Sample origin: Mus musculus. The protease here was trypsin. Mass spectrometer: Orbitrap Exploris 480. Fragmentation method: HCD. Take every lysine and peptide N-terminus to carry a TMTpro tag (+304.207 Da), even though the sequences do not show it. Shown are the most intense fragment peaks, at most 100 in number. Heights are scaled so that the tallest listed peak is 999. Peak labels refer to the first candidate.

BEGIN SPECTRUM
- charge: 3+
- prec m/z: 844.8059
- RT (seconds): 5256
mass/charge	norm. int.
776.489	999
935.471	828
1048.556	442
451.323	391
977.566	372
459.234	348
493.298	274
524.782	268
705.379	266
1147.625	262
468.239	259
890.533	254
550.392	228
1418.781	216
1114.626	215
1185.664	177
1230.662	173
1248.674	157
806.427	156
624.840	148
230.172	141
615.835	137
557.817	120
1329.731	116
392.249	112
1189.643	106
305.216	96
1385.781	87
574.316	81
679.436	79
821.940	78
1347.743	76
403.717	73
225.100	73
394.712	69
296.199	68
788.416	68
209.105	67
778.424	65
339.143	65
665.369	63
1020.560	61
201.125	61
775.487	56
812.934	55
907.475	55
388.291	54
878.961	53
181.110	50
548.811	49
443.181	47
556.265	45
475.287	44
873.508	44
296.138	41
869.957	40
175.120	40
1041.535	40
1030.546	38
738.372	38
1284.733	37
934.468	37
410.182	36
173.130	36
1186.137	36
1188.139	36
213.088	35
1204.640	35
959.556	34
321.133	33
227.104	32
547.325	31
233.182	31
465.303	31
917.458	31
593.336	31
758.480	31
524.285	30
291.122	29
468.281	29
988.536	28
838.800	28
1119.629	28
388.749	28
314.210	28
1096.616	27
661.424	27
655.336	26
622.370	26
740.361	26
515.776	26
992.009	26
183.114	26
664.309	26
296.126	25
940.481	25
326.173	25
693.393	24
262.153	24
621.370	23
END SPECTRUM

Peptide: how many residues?
Residues: 18.

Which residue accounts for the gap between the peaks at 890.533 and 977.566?
Difference 87.033, in line with serine (S) (residue mass 87.032).

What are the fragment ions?
451.323,y1 +K
550.392,y2 +V
679.436,y3 +E
776.489,y4 +P
388.749,y4 2+
890.533,y5 +N
977.566,y6 +S
1114.626,y7 +H
557.817,y7 2+
1185.664,y8 +A
593.336,y8 2+
1284.733,y9 +V
1385.781,y10 +T
693.393,y10 2+
1020.560,y16 2+
392.249,b1 +S
493.298,b2 +T
705.379,b4 +PD
806.427,b5 +T
935.471,b6 +E
1048.556,b7 +L
1147.625,b8 +V
1248.674,b9 +T
1347.743,b10 +V
1418.781,b11 +A
778.424,b12 2+ +H
821.940,b13 2+ +S
878.961,b14 2+ +N
992.009,b16 2+ +PE
661.424,y3-H2O
758.480,y4-H2O
873.508,y5-NH3
959.556,y6-H2O
1096.616,y7-H2O
548.811,y7-H2O 2+
475.287,b2-H2O
788.416,b5-H2O
917.458,b6-H2O
1030.546,b7-H2O
1230.662,b9-H2O
1329.731,b10-H2O
812.934,b13-H2O 2+
869.957,b14-H2O 2+
465.303,a2
907.475,a6
1119.629,a8
838.800,parent-H2O 3+
173.130,internal-VT-CO
181.110,internal-AH-CO
183.114,internal-VT-H2O
201.125,internal-VT
209.105,internal-AH
213.088,internal-PD
225.100,internal-HS
227.104,internal-PE
296.138,internal-AHS
296.199,internal-LVT-H2O
314.210,internal-LVT
321.133,internal-HSN-H2O
326.173,internal-PEV
339.143,internal-HSN
410.182,internal-AHSN
443.181,internal-PDTE
556.265,internal-PDTEL
655.336,internal-PDTELV
305.216,tag ion

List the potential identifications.
STPDTELVTVAHSNPEVK, probability 0.99

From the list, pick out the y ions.
y1, y2, y3, y4, y5, y6, y7, y8, y9, y10 and y16.

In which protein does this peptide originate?
Cyclin-dependent kinase 12 (Cdk12, Q14AX6), residues 453 to 470.

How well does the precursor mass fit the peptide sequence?
The calculated value is m/z 844.7982, and the resulting error is +9.1 ppm.